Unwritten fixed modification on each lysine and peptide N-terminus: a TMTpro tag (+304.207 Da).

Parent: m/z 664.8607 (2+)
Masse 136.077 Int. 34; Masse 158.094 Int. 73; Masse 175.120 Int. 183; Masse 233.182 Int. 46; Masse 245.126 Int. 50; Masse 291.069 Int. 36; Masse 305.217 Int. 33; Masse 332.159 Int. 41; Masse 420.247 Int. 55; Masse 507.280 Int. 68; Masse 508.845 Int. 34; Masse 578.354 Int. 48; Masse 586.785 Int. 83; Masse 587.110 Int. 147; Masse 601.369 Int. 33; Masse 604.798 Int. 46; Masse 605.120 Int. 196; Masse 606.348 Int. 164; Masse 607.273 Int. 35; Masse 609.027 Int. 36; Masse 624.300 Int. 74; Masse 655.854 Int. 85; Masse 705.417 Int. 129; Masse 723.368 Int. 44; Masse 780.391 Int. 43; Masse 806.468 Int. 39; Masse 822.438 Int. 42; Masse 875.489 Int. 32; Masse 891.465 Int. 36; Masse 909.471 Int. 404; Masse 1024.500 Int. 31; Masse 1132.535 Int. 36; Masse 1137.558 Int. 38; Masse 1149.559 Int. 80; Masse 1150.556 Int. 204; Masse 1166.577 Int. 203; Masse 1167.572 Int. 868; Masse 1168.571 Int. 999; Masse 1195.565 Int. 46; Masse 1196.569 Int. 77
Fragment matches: y_1 (175.120), y_6 (624.300), y_7 (723.368), y_8 (822.438), y_9 (909.471), b_1 (420.247), b_2 (507.280), b_3 (606.348), b_4 (705.417), b_5 (806.468), y_1-NH3 (158.094), y_2-NH3 (245.126), y_3-NH3 (332.159), y_6-NH3 (607.273), y_9-H2O (891.465), b_6-H2O (875.489), a_3 (578.354), parent-H2O^2+ (655.854), intact tag (305.217)
First choice: DSVVTSSSSR
Assignment confidence: very high, 99%
Lower-ranked matches: none in contention
PTMs: only the fixed ones; Chemical formula: C47[13C]7H94N14[15N]2O22; Precursor error: +12.4 ppm; Intensity explained: 33%; Measured neutral mass: 1327.707 Da; Stretches of unproven order: none

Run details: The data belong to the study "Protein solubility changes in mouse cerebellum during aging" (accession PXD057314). Organism of origin: Mus musculus. Conditions of this sample: run type: fraction series; material: cerebellum; fraction: 42. Enzyme: trypsin. Instrument and fragmentation method: Orbitrap Exploris 480, HCD.